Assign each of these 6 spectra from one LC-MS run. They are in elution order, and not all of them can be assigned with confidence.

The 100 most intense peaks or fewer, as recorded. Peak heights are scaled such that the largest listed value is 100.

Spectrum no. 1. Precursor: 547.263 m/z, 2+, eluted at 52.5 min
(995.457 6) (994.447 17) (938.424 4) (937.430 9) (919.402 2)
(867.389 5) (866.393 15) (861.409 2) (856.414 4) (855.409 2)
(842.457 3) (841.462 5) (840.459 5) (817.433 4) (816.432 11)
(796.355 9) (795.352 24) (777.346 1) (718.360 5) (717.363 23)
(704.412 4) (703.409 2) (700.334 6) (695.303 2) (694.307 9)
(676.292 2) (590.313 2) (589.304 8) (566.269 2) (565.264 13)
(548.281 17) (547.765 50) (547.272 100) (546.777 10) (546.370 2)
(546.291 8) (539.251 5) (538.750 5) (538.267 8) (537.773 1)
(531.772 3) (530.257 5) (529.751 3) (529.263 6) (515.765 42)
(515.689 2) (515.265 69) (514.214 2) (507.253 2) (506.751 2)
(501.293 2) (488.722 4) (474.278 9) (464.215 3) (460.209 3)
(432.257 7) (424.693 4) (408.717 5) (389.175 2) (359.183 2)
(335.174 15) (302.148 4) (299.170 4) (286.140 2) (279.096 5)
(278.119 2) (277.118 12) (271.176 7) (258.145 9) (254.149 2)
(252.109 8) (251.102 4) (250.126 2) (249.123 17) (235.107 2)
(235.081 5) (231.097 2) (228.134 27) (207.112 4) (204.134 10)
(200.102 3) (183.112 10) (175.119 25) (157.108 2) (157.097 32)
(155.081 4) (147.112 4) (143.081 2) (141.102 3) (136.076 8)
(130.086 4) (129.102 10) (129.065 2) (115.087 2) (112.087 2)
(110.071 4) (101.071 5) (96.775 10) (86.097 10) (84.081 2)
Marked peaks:
* 147.112 = y1 +K
* 335.174 = y2 +M[Carbamidomethyl]
* 464.215 = y3 +E
* 565.264 = y4 +T
* 694.307 = y5 +E
* 795.352 = y6 +T
* 866.393 = y7 +A
* 937.430 = y8 +A
* 994.447 = y9 +G
* 157.097 = b2 +VG
* 228.134 = b3 +A
* 299.170 = b4 +A
* 529.263 = b6 +TE
* 130.086 = y1-NH3
* 676.292 = y5-H2O
* 777.346 = y6-H2O
* 389.175 = y6-H2O 2+
* 424.693 = y7-H2O 2+
* 460.209 = y8-H2O 2+
* 488.722 = y9-H2O 2+
* 129.102 = a2
* 271.176 = a4
* 538.750 = precursor-NH3 2+
* 200.102 = GAA internal
* 84.081 = K-NH3 immonium
* 539.251 = precursor-NH3 2+ M+1
* 566.269 = y4 M+1
* 796.355 = y6 M+1
* 867.389 = y7 M+1
* 995.457 = y9 M+1
First choice: VGAATETEM[Carbamidomethyl]K [75%]
Observed mass: 1092.511 Da

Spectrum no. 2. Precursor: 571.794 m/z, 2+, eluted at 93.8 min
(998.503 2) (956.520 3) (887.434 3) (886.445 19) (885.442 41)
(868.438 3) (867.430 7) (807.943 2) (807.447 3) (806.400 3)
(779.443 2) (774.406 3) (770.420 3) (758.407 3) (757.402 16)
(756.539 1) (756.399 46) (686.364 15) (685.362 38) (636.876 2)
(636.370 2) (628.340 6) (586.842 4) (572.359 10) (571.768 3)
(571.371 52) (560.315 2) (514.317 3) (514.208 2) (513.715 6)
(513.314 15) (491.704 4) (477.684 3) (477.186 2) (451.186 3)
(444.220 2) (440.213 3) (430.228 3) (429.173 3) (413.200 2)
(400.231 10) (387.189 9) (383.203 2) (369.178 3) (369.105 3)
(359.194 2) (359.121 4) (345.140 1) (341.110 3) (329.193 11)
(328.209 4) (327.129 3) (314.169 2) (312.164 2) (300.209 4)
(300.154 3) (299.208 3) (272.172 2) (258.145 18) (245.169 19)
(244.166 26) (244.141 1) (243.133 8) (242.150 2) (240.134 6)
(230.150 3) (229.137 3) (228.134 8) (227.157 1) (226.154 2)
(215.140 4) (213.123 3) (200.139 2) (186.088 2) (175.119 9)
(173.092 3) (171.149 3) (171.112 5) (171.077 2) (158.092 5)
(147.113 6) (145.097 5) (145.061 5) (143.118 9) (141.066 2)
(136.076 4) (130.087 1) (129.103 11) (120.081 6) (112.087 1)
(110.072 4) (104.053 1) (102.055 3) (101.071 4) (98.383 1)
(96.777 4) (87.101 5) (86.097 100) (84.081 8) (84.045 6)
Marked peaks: no assignments
First choice: no confident match
Observed mass: 1141.573 Da

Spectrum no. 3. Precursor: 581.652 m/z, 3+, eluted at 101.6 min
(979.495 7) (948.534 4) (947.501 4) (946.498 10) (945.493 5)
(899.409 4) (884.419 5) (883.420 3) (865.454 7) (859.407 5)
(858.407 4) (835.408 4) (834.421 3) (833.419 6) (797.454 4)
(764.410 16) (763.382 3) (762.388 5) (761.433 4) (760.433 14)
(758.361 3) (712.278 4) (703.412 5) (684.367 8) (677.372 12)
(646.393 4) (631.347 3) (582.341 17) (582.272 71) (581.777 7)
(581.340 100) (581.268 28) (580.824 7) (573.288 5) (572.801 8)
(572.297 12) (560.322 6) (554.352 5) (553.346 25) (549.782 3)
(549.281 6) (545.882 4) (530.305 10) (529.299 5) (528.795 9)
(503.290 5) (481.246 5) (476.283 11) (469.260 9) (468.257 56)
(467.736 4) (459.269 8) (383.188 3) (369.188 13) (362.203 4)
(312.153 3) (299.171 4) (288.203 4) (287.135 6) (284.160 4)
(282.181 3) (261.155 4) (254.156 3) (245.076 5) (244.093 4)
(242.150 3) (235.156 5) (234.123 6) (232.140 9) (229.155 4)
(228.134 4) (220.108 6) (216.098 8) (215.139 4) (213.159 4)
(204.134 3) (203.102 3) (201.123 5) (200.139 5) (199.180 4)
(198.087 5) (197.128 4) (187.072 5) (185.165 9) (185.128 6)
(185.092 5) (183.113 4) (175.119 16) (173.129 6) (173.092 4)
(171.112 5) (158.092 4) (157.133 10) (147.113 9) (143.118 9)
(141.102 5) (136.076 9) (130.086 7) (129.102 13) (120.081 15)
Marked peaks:
* 175.119 = y1 +R
* 476.283 = y4 +TTV
* 646.393 = y6 +GI
* 703.412 = y7 +G
* 760.433 = y8 +G
* 946.498 = y10 +GE
* 684.367 = b6
* 797.454 = b7 +L
* 549.281 = b11 2+
* 158.092 = y1-NH3
* 549.782 = b11 2+ M+1
* 761.433 = y8 M+1
* 947.501 = y10 M+1
First choice: KLE[Carbamidomethyl]QAGLGEGGGITTVR [30%]; alternatively K[Carbamidomethyl]LEQAGLGEGGGITTVR [5%]
Observed mass: 1741.934 Da

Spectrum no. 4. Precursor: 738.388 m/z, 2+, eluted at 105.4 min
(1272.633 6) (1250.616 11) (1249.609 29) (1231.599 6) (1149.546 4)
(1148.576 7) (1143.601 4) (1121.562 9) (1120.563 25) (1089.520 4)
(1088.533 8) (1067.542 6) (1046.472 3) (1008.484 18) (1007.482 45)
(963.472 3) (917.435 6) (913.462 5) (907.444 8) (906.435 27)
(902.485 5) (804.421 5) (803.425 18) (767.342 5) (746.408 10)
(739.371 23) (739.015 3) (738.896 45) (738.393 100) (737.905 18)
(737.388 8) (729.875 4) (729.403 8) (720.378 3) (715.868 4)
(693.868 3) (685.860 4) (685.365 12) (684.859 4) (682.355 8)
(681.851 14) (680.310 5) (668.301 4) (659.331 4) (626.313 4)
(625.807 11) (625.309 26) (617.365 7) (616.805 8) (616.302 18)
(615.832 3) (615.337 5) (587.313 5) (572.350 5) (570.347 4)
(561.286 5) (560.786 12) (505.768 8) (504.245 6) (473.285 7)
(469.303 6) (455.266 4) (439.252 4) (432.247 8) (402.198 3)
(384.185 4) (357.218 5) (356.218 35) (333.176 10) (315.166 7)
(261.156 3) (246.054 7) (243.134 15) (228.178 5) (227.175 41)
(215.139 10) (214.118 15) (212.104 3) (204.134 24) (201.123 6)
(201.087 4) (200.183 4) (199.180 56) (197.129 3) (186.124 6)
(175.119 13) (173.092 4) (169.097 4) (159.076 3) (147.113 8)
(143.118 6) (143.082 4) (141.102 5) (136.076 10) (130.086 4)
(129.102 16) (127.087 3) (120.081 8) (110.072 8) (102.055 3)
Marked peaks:
* 147.113 = y1 +K
* 204.134 = y2 +G
* 333.176 = y3 +E
* 432.247 = y4 +V
* 617.365 = y5 +K[Carbamidomethyl]
* 746.408 = y6 +E
* 906.435 = y7 +C[Carbamidomethyl]
* 1007.482 = y8 +T
* 504.245 = y8 2+
* 1120.563 = y9 +L
* 560.786 = y9 2+
* 1249.609 = y10 +E
* 625.309 = y10 2+
* 681.851 = y11 2+ +L
* 227.175 = b2 +LL
* 356.218 = b3 +E
* 469.303 = b4 +L
* 570.347 = b5 +T
* 1143.601 = b9
* 129.102 = y1-H2O
* 130.086 = y1-NH3
* 186.124 = y2-H2O
* 315.166 = y3-H2O
* 1231.599 = y10-H2O
* 616.302 = y10-H2O 2+
* 199.180 = a2
* 729.875 = precursor-NH3 2+
* 738.393 = precursor 2+
* 197.129 = LT-H2O internal
* 215.139 = LT internal
* 243.134 = LE internal
* 102.055 = E immonium
* 200.183 = a2 M+1
* 228.178 = b2 M+1
* 357.218 = b3 M+1
* 561.286 = y9 2+ M+1
* 616.805 = y10-H2O 2+ M+1
* 625.807 = y10 2+ M+1
* 626.313 = y10 2+ M+2
* 682.355 = y11 2+ M+1
* 738.896 = precursor 2+ M+1
* 907.444 = y7 M+1
* 1008.484 = y8 M+1
* 1121.562 = y9 M+1
* 1250.616 = y10 M+1
First choice: LLELTC[Carbamidomethyl]EK[Carbamidomethyl]VEGK [40%]
Observed mass: 1474.761 Da

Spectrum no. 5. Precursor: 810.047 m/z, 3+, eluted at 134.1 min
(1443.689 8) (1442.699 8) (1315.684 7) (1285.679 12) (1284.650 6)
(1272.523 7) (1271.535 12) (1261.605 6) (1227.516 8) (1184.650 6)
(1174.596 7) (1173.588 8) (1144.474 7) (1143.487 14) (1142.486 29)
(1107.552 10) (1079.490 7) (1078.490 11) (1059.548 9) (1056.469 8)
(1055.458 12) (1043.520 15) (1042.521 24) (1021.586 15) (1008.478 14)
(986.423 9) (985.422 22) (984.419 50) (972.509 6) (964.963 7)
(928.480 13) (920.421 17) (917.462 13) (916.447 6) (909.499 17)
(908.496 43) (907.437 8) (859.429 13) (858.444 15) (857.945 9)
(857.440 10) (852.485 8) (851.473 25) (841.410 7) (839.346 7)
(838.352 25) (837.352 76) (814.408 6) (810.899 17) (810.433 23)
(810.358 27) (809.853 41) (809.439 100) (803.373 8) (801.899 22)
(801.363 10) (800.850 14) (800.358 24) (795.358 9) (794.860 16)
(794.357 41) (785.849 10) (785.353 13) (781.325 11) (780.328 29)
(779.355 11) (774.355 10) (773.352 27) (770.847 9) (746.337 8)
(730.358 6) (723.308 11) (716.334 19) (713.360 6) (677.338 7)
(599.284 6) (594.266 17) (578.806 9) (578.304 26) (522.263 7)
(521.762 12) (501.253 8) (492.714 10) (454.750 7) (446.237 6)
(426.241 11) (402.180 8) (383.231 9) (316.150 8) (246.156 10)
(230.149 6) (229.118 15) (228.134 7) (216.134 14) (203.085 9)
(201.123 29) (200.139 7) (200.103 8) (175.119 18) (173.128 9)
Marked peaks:
* 175.119 = y1 +R
* 594.266 = y5
* 723.308 = y6 +E
* 780.328 = y7 +G
* 837.352 = y8 +G
* 984.419 = y9 +F
* 492.714 = y9 2+
* 1055.458 = y10 +A
* 1142.486 = y11 +S
* 1271.535 = y12 +E
* 785.353 = y15 2+ +ANL
* 229.118 = b2 +DL
* 316.150 = b3 +S
* 857.440 = b8
* 928.480 = b9 +A
* 1042.521 = b10 +N
* 521.762 = b10 2+
* 578.304 = b11 2+ +L
* 1284.650 = b12 +E
* 1442.699 = b14 +SA
* 716.334 = y7-CH4SO
* 773.352 = y8-CH4SO
* 920.421 = y9-CH4SO
* 1078.490 = y11-CH4SO
* 677.338 = b13-H2O 2+
* 201.123 = a2
* 803.373 = precursor-H2O 3+
* 200.103 = QA internal
* 200.139 = NL-CO internal
* 216.134 = SK internal
* 228.134 = NL internal
* 522.263 = b10 2+ M+1
* 578.806 = b11 2+ M+1
* 774.355 = y8-CH4SO M+1
* 781.325 = y7 M+1
* 785.849 = y15 2+ M+1
* 838.352 = y8 M+1
* 858.444 = b8 M+1
* 985.422 = y9 M+1
* 986.423 = y9 M+2
* 1043.520 = b10 M+1
* 1056.469 = y10 M+1
* 1079.490 = y11-CH4SO M+1
* 1143.487 = y11 M+1
First choice: DLSKPSTQANLESAFGGESM[Oxidation]ANR via the M+2 peak [99%]
Bonds covered: 14 of 22
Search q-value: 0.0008
Observed mass: 2427.119 Da (M+2 peak)

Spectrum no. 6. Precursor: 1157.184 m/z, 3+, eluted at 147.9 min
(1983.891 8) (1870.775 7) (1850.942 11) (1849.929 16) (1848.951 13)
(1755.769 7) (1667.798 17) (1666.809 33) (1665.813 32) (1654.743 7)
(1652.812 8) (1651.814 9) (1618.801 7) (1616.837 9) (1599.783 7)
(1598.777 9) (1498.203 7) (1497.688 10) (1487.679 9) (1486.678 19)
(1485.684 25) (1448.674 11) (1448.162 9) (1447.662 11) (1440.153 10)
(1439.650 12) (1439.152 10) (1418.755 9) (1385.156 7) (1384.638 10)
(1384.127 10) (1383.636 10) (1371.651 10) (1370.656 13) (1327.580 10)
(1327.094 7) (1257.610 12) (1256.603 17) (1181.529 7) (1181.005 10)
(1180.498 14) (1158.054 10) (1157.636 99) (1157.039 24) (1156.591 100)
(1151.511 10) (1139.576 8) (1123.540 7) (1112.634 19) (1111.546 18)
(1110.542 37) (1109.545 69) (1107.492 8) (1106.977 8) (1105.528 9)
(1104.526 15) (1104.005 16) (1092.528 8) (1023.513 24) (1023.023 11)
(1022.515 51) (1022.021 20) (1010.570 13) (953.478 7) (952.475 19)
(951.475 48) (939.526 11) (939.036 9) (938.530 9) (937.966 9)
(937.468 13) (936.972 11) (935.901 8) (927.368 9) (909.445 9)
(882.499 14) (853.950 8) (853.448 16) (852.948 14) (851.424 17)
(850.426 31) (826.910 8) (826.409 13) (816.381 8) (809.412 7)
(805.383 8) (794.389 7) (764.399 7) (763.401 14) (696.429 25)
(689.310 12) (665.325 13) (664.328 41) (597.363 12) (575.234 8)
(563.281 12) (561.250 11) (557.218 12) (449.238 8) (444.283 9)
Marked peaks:
* 449.238 = y4
* 563.281 = y5 +N
* 664.328 = y6 +T
* 763.401 = y7 +V
* 850.426 = y8 +S
* 951.475 = y9 +T
* 1022.515 = y10 +A
* 1109.545 = y11 +S
* 1256.603 = y12 +F
* 1370.656 = y13 +N
* 1485.684 = y14 +D
* 1598.777 = y15 +I
* 1107.492 = b20 2+
* 1092.528 = y11-NH3
* 1983.891 = y19-NH3
* 557.218 = b6-NH3
* 1151.511 = precursor-NH3 3+
* 764.399 = y7 M+1
* 851.424 = y8 M+1
* 952.475 = y9 M+1
* 953.478 = y9 M+2
* 1023.513 = y10 M+1
* 1110.542 = y11 M+1
* 1111.546 = y11 M+2
* 1257.610 = y12 M+1
* 1371.651 = y13 M+1
* 1486.678 = y14 M+1
* 1487.679 = y14 M+2
* 1599.783 = y15 M+1
First choice: DTGNSVQLEDRH[Oxidation]TDATDIDNFSATSVTNNSTK [35%]
Observed mass: 3468.530 Da

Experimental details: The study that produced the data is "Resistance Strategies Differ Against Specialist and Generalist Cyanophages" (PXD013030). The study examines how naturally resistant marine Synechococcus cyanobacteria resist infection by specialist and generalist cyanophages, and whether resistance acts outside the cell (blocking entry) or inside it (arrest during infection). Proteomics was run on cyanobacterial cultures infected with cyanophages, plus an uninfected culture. The sample: organism: Synechococcus; treatment: cyanophage infection. The peptides result from digestion with trypsin. Instrument: Q Exactive (fragmentation by HCD).